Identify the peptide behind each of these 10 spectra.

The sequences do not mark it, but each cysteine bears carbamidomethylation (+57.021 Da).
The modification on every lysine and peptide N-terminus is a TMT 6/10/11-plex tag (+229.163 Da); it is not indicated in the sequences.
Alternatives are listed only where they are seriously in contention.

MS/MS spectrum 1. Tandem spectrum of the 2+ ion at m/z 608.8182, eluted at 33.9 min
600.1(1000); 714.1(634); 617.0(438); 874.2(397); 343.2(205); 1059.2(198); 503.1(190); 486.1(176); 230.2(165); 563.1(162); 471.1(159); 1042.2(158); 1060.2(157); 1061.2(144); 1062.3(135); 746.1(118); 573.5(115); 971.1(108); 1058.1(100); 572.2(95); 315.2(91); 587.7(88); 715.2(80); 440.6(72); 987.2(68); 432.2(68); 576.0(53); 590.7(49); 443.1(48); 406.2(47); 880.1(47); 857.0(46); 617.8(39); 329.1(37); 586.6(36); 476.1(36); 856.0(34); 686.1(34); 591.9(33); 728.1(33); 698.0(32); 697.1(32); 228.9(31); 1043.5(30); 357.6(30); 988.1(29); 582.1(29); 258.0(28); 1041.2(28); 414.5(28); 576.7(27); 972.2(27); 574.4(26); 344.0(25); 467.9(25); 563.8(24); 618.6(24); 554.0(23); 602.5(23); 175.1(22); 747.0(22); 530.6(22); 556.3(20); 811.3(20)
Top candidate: LQENPCAR (very high, 99%)
Matched peaks: y_2-17 = 228.9 | b_1 = 343.2 | a_2 = 443.1 | b_2 = 471.1 | y_4 = 503.1 | a_3 = 572.2 | b_3-18 = 582.1 | y_5 = 617.0 | y_5 13C = 617.8 | b_4-17 = 697.1 | b_4 = 714.1 | b_4 13C = 715.2 | y_6-18 = 728.1 | y_6 = 746.1 | y_6 13C = 747.0 | b_5 = 811.3 | y_7 = 874.2 | b_7 = 1042.2

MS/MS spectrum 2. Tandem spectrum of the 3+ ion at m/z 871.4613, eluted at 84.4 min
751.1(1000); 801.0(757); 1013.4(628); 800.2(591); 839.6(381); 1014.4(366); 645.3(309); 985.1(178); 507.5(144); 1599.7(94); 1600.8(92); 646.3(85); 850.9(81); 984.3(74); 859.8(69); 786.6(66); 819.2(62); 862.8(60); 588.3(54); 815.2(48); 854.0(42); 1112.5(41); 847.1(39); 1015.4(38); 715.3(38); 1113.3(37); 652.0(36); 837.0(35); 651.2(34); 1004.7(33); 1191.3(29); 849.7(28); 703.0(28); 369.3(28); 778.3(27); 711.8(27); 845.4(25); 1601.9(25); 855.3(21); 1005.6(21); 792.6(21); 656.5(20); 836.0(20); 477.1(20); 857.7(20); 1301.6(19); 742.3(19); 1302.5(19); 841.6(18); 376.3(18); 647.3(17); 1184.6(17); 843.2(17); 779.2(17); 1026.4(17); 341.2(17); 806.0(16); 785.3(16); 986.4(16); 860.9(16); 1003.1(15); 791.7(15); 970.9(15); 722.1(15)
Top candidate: VTTSCPQQGLQAVPTGIPASSQR (high, 90%)
Matched peaks: y_4 = 477.1 | y_10^2 = 507.5 | y_6 = 645.3 | y_6 13C = 646.3 | b_10^2 = 651.2 | y_13^2 = 656.5 | b_11^2 = 715.3 | b_12^2 = 751.1 | b_5 = 778.3 | b_5 13C = 779.2 | b_13^2 = 800.2 | y_8 = 815.2 | b_14-18^2 = 839.6 | y_10 = 1013.4 | y_10 13C = 1014.4 | y_11 = 1112.5 | b_10 = 1301.6 | b_10 13C = 1302.5 | b_13 = 1599.7 | b_13 13C = 1600.8

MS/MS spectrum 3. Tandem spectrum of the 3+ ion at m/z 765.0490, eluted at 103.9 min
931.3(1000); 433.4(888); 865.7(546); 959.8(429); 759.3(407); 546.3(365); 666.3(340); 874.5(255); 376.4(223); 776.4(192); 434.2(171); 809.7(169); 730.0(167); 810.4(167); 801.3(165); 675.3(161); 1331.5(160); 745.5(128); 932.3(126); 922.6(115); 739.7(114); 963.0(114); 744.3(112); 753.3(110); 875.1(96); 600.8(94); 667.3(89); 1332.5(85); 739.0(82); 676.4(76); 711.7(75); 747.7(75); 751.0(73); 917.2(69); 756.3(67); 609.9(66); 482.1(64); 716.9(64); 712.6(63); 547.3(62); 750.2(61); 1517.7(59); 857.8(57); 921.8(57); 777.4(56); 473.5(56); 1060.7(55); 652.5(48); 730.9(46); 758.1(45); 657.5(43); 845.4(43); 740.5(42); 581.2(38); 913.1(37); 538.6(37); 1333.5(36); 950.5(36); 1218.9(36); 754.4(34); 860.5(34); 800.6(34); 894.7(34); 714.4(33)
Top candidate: DNEDDNQTGLWTELGK (very high, 99%)
Matched peaks: y_1 = 376.4 | y_2 = 433.4 | y_2 13C = 434.2 | y_3 = 546.3 | y_3 13C = 547.3 | b_8^2 = 581.2 | b_9-18^2 = 600.8 | b_9^2 = 609.9 | b_10^2 = 666.3 | y_4 = 675.3 | y_4 13C = 676.4 | y_5 = 776.4 | y_5 13C = 777.4 | b_12^2 = 809.7 | b_13-18^2 = 865.7 | b_13^2 = 874.5 | b_14-18^2 = 921.8 | b_14^2 = 931.3 | b_15-18^2 = 950.5 | b_15^2 = 959.8 | b_10 = 1331.5 | b_10 13C = 1332.5 | b_11 = 1517.7

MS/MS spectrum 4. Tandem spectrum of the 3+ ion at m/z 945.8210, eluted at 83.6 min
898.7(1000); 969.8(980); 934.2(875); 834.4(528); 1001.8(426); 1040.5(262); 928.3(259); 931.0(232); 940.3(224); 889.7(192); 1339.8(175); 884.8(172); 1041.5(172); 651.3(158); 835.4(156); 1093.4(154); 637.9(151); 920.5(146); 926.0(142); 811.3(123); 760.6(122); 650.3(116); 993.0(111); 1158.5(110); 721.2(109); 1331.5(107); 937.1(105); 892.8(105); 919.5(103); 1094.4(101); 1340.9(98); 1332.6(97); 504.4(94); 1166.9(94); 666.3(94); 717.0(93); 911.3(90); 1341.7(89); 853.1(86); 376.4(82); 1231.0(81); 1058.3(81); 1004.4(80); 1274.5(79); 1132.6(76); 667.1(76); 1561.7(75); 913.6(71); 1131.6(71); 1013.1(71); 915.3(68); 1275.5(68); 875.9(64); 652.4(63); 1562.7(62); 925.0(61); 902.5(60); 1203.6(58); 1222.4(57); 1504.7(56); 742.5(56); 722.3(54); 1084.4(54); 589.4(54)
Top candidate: YQEALPTVANSTGPHAASCFGAK (very high, 99%)
Matched peaks: y_3 = 504.4 | y_9^2 = 589.4 | y_10^2 = 637.9 | b_3 = 650.3 | y_4 = 651.3 | y_4 13C = 652.4 | y_11^2 = 666.3 | y_12^2 = 717.0 | b_4 = 721.2 | b_4 13C = 722.3 | y_13^2 = 760.6 | y_5 = 811.3 | b_5 = 834.4 | b_5 13C = 835.4 | y_15^2 = 853.1 | b_15^2 = 898.7 | y_16^2 = 902.5 | b_16-18^2 = 925.0 | b_16^2 = 934.2 | b_17^2 = 969.8 | y_18^2 = 1001.8 | b_18^2 = 1013.1 | y_8 = 1040.5 | y_8 13C = 1041.5 | y_19^2 = 1058.3 | y_20^2 or b_19^2 = 1093.4 | b_8 = 1131.6 | y_21^2 or b_20-17^2 = 1158.5 | b_20^2 = 1166.9 | b_22^2 = 1231.0 | y_10 = 1274.5 | y_10 13C = 1275.5 | y_11 = 1331.5 | y_11 13C = 1332.6 | b_12 = 1504.7 | b_13 = 1561.7 | b_13 13C = 1562.7

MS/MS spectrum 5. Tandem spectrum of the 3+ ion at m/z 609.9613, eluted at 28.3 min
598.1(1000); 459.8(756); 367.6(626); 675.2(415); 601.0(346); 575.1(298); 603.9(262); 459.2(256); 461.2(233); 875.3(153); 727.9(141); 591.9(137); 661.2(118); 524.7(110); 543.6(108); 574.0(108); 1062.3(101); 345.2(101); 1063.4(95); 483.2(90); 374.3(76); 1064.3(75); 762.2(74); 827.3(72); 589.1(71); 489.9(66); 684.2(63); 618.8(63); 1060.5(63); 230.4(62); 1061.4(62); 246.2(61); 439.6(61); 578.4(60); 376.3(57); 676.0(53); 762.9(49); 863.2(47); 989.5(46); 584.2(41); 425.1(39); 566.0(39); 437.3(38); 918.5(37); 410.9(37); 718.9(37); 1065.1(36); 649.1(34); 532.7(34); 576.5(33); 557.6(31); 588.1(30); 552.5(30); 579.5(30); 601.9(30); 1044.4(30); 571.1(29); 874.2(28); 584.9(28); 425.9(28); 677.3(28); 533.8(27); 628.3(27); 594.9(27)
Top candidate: EGM(+15.99)SNNSTTSISQAR (high, 90%)
Matched peaks: y_4 = 461.2 | b_7^2 = 483.2 | b_8-18^2 = 524.7 | y_10^2 = 532.7 | y_5 = 574.0 | b_9-18^2 = 575.1 | b_9^2 = 584.2 | parent-18^3 = 603.9 | y_6 = 661.2 | b_11-18^2 = 675.2 | b_11^2 = 684.2 | b_12^2 = 727.9 | y_7 = 762.2 | b_14^2 = 827.3 | y_8 = 863.2

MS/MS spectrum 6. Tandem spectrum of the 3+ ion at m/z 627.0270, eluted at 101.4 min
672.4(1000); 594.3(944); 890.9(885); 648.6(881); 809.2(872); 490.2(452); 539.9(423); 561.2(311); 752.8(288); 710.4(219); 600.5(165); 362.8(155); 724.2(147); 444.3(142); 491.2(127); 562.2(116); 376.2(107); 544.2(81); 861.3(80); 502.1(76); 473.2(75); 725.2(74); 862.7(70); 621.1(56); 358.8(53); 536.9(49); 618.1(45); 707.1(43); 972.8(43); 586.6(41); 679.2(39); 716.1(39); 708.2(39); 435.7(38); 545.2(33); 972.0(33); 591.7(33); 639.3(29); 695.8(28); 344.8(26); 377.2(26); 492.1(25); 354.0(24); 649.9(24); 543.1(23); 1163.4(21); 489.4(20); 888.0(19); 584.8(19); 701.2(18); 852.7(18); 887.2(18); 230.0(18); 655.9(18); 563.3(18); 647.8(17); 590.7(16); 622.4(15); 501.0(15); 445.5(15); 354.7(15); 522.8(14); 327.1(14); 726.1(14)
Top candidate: KEPMQVWFLSR (high, 90%)
Matched peaks: b_2^2 = 358.8 | b_5^2 = 536.9 | b_6^2 = 586.6 | parent-18^3 = 621.1 | b_8^2 = 752.8 | b_9^2 = 809.2

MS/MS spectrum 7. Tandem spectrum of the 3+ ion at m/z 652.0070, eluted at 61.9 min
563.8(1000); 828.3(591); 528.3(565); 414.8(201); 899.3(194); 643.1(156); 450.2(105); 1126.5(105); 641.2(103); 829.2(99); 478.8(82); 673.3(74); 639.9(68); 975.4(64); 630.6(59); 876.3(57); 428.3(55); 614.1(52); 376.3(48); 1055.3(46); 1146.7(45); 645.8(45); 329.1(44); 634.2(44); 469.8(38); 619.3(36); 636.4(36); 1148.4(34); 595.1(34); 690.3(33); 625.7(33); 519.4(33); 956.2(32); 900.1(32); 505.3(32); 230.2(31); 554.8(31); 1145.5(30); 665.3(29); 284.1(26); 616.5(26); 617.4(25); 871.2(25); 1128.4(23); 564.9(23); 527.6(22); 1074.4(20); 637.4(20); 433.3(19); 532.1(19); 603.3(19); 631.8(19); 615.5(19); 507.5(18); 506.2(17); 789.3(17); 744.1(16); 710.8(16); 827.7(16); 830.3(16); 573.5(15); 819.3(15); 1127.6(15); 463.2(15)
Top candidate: STSPAPADVAPAQEDLR (high, 90%)
Matched peaks: y_7^2 = 414.8 | y_8^2 = 450.2 | b_8^2 = 478.8 | b_3 = 505.3 | b_9^2 = 528.3 | y_4 = 532.1 | b_10-18^2 = 554.8 | b_10^2 = 563.8 | y_12^2 = 641.2 | y_5-17 = 643.1 | b_5 = 673.3 | y_7 = 828.3 | y_7 13C = 829.2 | y_8 = 899.3 | y_8 13C = 900.1 | b_9 = 1055.3 | b_10 = 1126.5 | b_10 13C = 1127.6

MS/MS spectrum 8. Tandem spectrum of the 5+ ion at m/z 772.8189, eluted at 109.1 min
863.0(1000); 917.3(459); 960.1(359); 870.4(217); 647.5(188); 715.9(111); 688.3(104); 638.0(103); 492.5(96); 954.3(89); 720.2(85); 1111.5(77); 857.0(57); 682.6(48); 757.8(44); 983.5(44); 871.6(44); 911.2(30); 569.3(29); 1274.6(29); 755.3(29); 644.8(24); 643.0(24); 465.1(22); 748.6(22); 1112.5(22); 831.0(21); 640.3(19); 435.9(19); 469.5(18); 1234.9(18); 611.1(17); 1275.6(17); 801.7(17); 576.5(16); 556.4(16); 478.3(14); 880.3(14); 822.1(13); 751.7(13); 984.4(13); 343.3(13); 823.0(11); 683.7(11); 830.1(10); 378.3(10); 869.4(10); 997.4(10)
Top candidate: LPEADDIQYPSMLLLTADHDDRVVPLHSLK (very high, 99%)
Matched peaks: b_7^2 = 492.5 | b_3 = 569.3 | b_9^2 = 638.0 | y_15^3 = 644.8 | y_16^3 = 682.6 | y_17^3 = 720.2 | b_5 = 755.3 | y_18^3 = 757.8 | y_21^3 = 863.0 | b_6 = 870.4 | y_22^3 = 917.3 | y_23-17^3 or y_23-18^3 = 954.3 | y_23^3 = 960.1 | b_7 = 983.5 | b_7 13C = 984.4 | b_8 = 1111.5 | b_8 13C = 1112.5 | b_9 = 1274.6 | b_9 13C = 1275.6

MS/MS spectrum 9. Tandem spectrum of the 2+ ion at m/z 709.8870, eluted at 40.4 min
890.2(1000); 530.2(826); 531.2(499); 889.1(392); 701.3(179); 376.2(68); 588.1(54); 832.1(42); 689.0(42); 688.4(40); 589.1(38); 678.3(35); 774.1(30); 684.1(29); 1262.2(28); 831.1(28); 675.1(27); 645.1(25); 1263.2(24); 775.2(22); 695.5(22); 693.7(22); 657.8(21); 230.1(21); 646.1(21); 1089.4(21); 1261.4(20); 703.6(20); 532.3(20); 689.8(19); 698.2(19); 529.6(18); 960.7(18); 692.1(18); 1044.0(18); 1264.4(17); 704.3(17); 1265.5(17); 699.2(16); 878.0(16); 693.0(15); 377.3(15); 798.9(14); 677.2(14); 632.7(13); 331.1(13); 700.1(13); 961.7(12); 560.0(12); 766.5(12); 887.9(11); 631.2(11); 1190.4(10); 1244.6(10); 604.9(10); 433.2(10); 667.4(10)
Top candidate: TQEWDPGK (very high, 99%)
Matched peaks: y_1 = 376.2 | y_1 13C = 377.3 | y_3 = 530.2 | b_3 = 588.1 | y_4 = 645.1 | b_4 = 774.1 | y_5 = 831.1 | b_5 = 889.1

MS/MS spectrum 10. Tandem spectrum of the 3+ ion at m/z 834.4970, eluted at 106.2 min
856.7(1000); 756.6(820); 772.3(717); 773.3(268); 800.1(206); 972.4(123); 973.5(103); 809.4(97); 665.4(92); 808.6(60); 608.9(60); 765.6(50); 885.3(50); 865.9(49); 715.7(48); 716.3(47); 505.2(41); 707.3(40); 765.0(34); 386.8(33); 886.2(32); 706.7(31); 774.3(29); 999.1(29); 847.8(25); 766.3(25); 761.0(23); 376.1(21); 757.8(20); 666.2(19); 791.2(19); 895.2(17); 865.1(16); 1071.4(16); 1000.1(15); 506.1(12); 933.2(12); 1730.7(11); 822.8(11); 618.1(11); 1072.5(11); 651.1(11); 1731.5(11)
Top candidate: ALNAGYILNGLTVSIPGLEK (high, 90%)
Matched peaks: y_1 = 376.1 | y_5^2 = 386.8 | y_2 = 505.2 | y_2 13C = 506.1 | b_10^2 = 608.9 | b_11^2 = 665.4 | b_12-18^2 = 706.7 | b_12^2 = 715.7 | b_13-18^2 = 756.6 | b_13^2 = 765.6 | y_5 = 772.3 | y_5 13C = 773.3 | b_14-18^2 = 800.1 | b_14^2 = 809.4 | b_15-18^2 = 856.7 | b_15^2 = 865.9 | y_6 = 885.3 | y_6 13C = 886.2 | y_7 = 972.4 | b_18^2 = 999.1

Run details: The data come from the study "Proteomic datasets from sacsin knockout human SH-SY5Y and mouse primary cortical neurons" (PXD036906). The material is from Mus musculus. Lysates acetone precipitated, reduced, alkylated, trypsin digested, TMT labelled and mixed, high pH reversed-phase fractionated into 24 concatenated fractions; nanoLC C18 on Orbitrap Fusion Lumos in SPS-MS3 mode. The peptides result from digestion with trypsin. Fragmentation: CID. Fragment tolerance: 0.5 m/z.